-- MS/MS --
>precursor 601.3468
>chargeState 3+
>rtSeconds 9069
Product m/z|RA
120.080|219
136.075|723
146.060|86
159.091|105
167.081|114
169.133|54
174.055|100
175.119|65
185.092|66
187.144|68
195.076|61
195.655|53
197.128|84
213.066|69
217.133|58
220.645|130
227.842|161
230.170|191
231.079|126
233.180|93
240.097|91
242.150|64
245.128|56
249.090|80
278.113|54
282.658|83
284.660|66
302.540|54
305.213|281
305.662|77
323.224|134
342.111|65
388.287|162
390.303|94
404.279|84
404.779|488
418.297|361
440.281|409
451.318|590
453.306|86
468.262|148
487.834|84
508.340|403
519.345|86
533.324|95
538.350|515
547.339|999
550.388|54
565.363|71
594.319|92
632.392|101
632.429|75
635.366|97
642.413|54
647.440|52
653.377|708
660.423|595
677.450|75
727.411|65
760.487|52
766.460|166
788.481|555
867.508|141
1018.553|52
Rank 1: (tmtpro)-IELQM(ox)TLDSK(tmtpro)
Estimated confidence: very strong
Modifications: a TMTpro tag on the N-terminus, oxidation on M5 and a TMTpro tag on K10
Molecular formula: C66[13C]14H138N14[15N]4O25S
Calculated mass: 1801.0152 Da
Cleavages seen: 9 of 9
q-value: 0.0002
From protein: Rho-associated protein kinase 2 (ROCK2, O75116)
Position in protein: 1103-1112
Observed mass: 1801.019 Da
Annotated peaks: 231.079 is int M(ox)T-H2O, 242.150 is int LQ, 249.090 is int M(ox)T, 305.213 is whole tag, 390.303 is a1, 418.297 is b1, 451.318 is y1, 519.345 is a2, 538.350 is y2, 547.339 is b2, 632.429 is a3, 635.366 is y3-H2O, 642.413 is b3-H2O, 653.377 is y3, 660.423 is b3, 760.487 is a4, 766.460 is y4, 788.481 is b4, 867.508 is y5, 1018.553 is b6-H2O

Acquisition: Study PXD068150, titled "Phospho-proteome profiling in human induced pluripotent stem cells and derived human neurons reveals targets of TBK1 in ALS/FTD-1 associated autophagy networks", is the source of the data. The origin of the sample is Homo sapiens. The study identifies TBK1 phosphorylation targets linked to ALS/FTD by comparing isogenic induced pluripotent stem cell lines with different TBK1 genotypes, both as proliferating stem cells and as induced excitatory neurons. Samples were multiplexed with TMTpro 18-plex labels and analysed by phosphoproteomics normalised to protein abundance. Recorded for this sample: method: TMTpro 18-plex, Orbitrap HCD MS2. Protein cleavage by trypsin. Fragmentation was carried out by HCD.